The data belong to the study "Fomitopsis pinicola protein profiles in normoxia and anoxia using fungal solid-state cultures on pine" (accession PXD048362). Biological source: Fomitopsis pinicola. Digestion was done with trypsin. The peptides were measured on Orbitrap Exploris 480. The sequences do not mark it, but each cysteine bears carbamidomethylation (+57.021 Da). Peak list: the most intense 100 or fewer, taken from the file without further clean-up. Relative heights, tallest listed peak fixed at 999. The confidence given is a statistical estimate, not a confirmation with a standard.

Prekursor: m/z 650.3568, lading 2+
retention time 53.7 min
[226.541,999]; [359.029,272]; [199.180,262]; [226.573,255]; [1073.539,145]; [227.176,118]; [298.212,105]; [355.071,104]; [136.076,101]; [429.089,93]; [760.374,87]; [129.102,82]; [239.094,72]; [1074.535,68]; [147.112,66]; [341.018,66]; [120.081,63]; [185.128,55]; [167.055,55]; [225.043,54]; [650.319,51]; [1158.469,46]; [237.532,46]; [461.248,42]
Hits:
#1 LIALEGNQWQK, secure
PTMs: none
Chemical formula: C59H94N16O17
Theoretical neutral mass: 1298.6983 Da
Backbone bonds with an ion: 5 of 10
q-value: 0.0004
Protein: RINT-1 family protein (FOMPIDRAFT_1125069, S8FL77)
Position in protein: 787-797
Precursor neutral mass: 1298.699 Da
Order not shown by the fragments: L4-E5, G6-Q8, W9-Q10
Peak annotations:
y1	147.112
y3	461.248
y6	760.374
y9	1073.539
b2	227.176
b3	298.212
y1-18	129.102
a2	199.180
y9 isotope	1074.535